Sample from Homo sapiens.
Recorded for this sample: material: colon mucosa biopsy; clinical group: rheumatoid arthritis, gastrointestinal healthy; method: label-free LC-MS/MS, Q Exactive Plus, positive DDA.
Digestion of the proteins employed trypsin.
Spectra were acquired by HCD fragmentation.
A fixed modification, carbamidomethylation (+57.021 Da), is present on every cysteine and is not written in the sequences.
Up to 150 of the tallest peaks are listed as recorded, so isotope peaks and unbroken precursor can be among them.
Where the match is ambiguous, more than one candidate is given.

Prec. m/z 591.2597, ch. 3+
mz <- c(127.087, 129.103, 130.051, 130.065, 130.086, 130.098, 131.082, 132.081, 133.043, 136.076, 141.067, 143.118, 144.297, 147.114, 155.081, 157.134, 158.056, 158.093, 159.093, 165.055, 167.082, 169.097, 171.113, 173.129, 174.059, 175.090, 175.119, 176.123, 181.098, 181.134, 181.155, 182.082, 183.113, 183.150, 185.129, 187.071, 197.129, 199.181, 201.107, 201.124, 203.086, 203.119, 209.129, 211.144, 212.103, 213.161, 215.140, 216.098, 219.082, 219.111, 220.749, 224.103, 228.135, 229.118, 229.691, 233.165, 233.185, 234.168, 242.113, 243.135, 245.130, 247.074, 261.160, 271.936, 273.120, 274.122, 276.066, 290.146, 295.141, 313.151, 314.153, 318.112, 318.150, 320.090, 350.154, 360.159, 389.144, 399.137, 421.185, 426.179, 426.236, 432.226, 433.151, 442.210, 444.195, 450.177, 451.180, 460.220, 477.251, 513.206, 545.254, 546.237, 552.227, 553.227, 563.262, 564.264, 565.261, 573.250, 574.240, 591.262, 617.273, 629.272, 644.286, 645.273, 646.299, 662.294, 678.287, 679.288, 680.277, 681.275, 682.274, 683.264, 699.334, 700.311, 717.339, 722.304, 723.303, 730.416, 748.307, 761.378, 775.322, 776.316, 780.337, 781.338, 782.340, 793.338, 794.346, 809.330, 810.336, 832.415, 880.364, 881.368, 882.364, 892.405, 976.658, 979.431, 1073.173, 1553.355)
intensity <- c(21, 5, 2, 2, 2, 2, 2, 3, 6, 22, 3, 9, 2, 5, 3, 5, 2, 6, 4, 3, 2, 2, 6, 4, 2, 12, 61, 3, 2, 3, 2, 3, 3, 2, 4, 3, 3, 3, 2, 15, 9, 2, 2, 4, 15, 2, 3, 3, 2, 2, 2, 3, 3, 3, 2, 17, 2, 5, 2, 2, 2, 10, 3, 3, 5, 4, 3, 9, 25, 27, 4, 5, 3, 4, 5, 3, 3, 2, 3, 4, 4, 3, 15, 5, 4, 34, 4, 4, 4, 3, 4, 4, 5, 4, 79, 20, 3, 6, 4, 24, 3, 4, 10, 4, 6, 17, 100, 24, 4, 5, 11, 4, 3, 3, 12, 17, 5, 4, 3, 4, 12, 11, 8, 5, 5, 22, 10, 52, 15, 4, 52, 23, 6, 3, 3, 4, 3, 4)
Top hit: MPNTFMAVAMDLCDR, high
Mods: only the fixed ones
Chemical formula: C73H118N20O23S4
Calculated monoisotopic mass: 1770.7562 Da
Backbone bonds with an ion: 10 of 14
Organism: Homo sapiens
What each peak is: y5 (678.287), y4 (563.262), y1 (175.119), y7 (880.364), y6 (809.330), y3 (450.177), int(PNT) (313.151), int(PNT-H2O) (295.141), y5 M+1 (679.288), precursor^3 (591.262), y7 M+1 (881.368), b7 (793.338), y4 M+1 (564.264), int(PNTFMA) (662.294), b6 (722.304), y6 M+1 (810.336), y3-NH3 (433.151), int(PN) (212.103), int(DL-CO) (201.124), b7-H2O (775.322), int(MA-CO) (175.090), b7-NH3 (776.316), b7 M+1 (794.346), int(MD) (247.074), y2 (290.146), int(MA) (203.086), int(AV-CO) (143.118), C(cam) immonium (133.043), int(AV) (171.113), b5-H2O (573.250), y7 M+2 (882.364), y1-NH3 (158.093), int(AMD) (318.112), y2-NH3 (273.120), int(FMA) (350.154), b6 M+1 (723.303), b4 (444.195), int(PNTF) (460.220), y4-H2O (545.254), b5-NH3 (574.240), y8 (979.431), y4-NH3 (546.237), int(PNT) M+1 (314.153), b4-H2O (426.179), int(LC) (274.122), y3 M+1 (451.180), b8 (892.405), int(DL) (229.118), int(CD) (276.066), y1 M+1 (176.123), int(NT) (216.098), int(MDL) (360.159), a2 (201.107), int(MD-CO) (219.082)